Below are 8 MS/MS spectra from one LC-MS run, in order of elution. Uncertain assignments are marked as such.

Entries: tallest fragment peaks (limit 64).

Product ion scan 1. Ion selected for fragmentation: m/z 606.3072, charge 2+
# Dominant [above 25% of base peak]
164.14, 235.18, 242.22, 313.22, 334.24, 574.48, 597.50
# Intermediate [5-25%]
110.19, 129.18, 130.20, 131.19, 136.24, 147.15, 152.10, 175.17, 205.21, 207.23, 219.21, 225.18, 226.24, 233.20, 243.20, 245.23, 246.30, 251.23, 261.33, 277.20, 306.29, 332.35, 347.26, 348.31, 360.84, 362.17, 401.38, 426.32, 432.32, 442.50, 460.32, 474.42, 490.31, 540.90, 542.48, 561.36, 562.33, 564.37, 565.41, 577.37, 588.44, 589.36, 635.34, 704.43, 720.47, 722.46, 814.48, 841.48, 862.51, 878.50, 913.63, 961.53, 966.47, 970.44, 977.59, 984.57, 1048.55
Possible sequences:
1. (+26.02)-HAVTEASPM(+15.99)VK - likely
Identified fragments:
* 110.19 = immonium H
* 129.18 = y1-H2O
* 136.24 = a1
* 147.15 = y1
* 164.14 = b1
* 207.23 = a2
* 235.18 = b2
* 246.30 = y2
* 306.29 = a3
* 334.24 = b3
* 490.31 = y4
* 564.37 = b5
* 577.37 = y5
* 597.50 = precursor-H2O++
* 635.34 = b6
* 704.43 = b7-H2O
* 722.46 = b7
* 878.50 = y8
* 966.47 = b9
* 977.59 = y9
* 1048.55 = y10

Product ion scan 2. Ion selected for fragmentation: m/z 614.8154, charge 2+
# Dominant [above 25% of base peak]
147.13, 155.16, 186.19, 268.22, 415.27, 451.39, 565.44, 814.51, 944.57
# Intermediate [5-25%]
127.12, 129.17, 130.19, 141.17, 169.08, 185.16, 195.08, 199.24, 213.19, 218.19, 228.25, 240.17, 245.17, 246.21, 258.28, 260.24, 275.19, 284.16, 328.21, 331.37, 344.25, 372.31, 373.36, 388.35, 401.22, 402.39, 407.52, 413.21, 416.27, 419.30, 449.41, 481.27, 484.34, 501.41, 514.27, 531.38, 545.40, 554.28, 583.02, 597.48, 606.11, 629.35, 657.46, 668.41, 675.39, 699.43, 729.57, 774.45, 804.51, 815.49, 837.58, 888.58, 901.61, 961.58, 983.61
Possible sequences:
1. (+26.02)-AGLM(+15.99)PADEAIAK - probable
Identified fragments:
* 127.12 = a2
* 129.17 = y1-H2O
* 147.13 = y1
* 155.16 = b2
* 218.19 = y2
* 240.17 = a3
* 268.22 = b3
* 331.37 = y3
* 402.39 = y4
* 415.27 = b4
* 481.27 = y9++
* 484.34 = a5
* 514.27 = y5-NH3
* 531.38 = y5
* 565.44 = b6-H2O
* 606.11 = precursor-H2O++
* 629.35 = y6-NH3
* 699.43 = y7-H2O
* 814.51 = y8
* 815.49 = y8 M+1
* 961.58 = y9
* 983.61 = a10

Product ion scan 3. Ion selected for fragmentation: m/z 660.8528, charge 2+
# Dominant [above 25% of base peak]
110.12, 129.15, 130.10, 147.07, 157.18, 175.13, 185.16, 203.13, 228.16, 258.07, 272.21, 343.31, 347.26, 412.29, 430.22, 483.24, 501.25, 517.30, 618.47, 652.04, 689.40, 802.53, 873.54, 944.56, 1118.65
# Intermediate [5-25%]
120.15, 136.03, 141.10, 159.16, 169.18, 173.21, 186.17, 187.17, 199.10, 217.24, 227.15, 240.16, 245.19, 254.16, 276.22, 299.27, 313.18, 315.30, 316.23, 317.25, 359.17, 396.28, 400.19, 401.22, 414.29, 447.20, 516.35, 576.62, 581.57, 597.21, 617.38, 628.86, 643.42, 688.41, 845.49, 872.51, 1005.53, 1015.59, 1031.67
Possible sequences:
1. TTSSAAIATGLAQ(+0.98)K - confident
Identified fragments:
* 129.15 = y1-H2O
* 147.07 = y1
* 175.13 = a2
* 185.16 = b2-H2O
* 203.13 = b2
* 272.21 = b3-H2O
* 276.22 = y2
* 347.26 = y3
* 359.17 = b4-H2O
* 430.22 = b5-H2O
* 501.25 = b6-H2O
* 516.35 = y11++
* 517.30 = y5
* 618.47 = y6
* 652.04 = precursor-H2O++
* 689.40 = y7
* 802.53 = y8
* 873.54 = y9
* 944.56 = y10
* 1031.67 = y11
* 1118.65 = y12

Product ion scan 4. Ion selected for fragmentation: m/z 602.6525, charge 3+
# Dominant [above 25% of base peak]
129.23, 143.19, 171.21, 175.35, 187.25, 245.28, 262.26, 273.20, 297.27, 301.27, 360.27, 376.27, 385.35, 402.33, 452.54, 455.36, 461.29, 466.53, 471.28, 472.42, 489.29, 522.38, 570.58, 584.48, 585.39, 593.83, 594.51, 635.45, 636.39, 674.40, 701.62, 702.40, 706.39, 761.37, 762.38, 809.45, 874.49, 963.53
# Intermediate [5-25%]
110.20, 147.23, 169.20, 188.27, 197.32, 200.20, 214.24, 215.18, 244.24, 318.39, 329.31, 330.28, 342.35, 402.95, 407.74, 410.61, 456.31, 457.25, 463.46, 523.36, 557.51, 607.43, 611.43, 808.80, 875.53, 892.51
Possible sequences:
1. RLDHLPAQLSGGEQQR with an M+1 precursor - confident
Identified fragments:
* 110.20 = immonium H
* 129.23 = a1
* 175.35 = y1
* 318.39 = b5++
* 385.35 = b3
* 402.33 = b7++
* 466.53 = b8++
* 522.38 = b4
* 523.36 = b4 M+1
* 557.51 = b10-H2O++
* 607.43 = a5
* 635.45 = b5
* 636.39 = b5 M+1
* 674.40 = y6
* 761.37 = y7
* 762.38 = y7 M+1
* 874.49 = y8
* 875.53 = y8 M+1

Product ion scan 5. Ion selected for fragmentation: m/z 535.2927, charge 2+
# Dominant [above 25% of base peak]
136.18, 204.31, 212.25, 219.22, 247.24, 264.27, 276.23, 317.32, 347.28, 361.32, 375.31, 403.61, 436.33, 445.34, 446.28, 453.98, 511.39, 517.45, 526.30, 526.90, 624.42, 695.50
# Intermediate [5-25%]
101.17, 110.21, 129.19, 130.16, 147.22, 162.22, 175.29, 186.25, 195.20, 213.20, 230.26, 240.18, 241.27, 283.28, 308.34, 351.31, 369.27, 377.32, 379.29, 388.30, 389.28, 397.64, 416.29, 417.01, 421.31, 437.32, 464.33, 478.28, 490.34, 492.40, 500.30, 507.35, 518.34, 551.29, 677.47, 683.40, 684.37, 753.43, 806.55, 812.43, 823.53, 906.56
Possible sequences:
1. (+26.02)-YGQAIGHIGK - possible
2. (+26.02)-YGQAIGHLGK - possible
The sequence fits with Ile and with Leu.
Identified fragments, taking the likeliest candidate:
* 110.21 = immonium H
* 129.19 = y1-H2O
* 136.18 = immonium Y
* 147.22 = y1
* 162.22 = a1
* 186.25 = y2-H2O
* 204.31 = y2
* 219.22 = a2
* 247.24 = b2
* 317.32 = y3
* 347.28 = a3
* 375.31 = b3
* 436.33 = y4-H2O
* 446.28 = b4
* 511.39 = y5
* 526.30 = precursor-H2O++
* 624.42 = y6
* 695.50 = y7
* 753.43 = b7
* 806.55 = y8-NH3
* 823.53 = y8
* 906.56 = b9-NH3

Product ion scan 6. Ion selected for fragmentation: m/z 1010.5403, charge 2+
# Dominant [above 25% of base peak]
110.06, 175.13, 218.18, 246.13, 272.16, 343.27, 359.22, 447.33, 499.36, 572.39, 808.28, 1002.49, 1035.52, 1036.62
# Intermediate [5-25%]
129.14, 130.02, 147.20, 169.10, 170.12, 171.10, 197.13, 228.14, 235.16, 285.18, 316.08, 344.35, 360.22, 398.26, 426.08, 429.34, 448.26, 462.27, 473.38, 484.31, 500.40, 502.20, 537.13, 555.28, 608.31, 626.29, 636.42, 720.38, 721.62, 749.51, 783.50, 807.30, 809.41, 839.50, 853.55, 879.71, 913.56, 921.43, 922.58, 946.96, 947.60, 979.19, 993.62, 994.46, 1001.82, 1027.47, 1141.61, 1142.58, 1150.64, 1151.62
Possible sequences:
1. RN(+0.98)MINVALNNGTLQHPVK - probable
Identified fragments:
* 110.06 = immonium H
* 129.14 = a1 or y1-H2O
* 147.20 = y1
* 228.14 = y2-H2O
* 246.13 = y2
* 272.16 = b2
* 343.27 = y3
* 462.27 = y4-H2O
* 499.36 = b4-NH3
* 608.31 = y5
* 783.50 = b7-NH3
* 913.56 = b8
* 993.62 = y9
* 994.46 = y9 M+1
* 1001.82 = precursor-H2O++
* 1027.47 = b9
* 1141.61 = b10

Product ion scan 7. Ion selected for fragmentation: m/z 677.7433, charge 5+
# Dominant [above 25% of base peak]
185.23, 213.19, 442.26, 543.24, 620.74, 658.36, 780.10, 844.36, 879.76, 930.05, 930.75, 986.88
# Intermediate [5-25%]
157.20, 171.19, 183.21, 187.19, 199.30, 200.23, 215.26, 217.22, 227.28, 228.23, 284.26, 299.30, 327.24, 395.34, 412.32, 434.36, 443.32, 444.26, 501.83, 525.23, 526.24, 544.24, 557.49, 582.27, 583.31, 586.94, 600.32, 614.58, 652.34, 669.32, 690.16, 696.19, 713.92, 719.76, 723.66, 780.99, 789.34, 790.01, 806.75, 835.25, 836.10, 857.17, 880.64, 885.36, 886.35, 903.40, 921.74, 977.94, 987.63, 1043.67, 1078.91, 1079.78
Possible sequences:
1. (+26.02)-DANDTGSTDVQVALLTAQINHLQGHFAEHKK - probable
Identified fragments:
* 185.23 = a2
* 213.19 = b2
* 299.30 = a3
* 327.24 = b3
* 395.34 = y3-NH3
* 412.32 = y3
* 442.26 = b4
* 525.23 = b5-H2O
* 543.24 = b5
* 544.24 = b5 M+1
* 582.27 = b6-H2O
* 600.32 = b6
* 658.36 = y17+++
* 669.32 = b7-H2O
* 723.66 = y12++
* 780.10 = y13++
* 879.76 = y15++
* 885.36 = b9-H2O
* 903.40 = b9
* 930.05 = y16++
* 986.88 = y17++
* 1078.91 = y19++

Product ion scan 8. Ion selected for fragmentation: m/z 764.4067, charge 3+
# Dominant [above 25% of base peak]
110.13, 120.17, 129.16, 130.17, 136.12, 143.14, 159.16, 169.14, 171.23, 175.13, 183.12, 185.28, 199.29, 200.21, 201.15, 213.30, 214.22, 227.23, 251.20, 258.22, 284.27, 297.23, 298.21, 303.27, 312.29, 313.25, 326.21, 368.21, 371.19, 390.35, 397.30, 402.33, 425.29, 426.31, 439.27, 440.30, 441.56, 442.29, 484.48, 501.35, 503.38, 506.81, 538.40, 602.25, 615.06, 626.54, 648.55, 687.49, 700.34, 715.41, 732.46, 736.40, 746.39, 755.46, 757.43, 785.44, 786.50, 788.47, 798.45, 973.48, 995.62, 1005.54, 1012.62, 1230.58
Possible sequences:
1. AVPAQAAYLTLWTM(+15.99)QQVVQR with an M+1 precursor - possible
2. AVPAQAAYLTIWTM(+15.99)QQVVQR with an M+1 precursor - possible
The sequence fits with Ile and with Leu.
Identified fragments, taking the likeliest candidate:
* 136.12 = immonium Y
* 143.14 = a2
* 159.16 = immonium W
* 171.23 = b2
* 175.13 = y1
* 303.27 = y2
* 402.33 = y3
* 501.35 = y4
* 538.40 = b6
* 757.43 = y6
* 1005.54 = y8

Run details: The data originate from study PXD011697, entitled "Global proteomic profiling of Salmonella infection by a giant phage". Sample details: organism: Salmonella enterica serovar Typhimurium; material: cells; medium: M9CA medium with glucose. Digestion: trypsin. These spectra were measured on Orbitrap Fusion Lumos. MS2 resolution: low (0.5 m/z tolerance).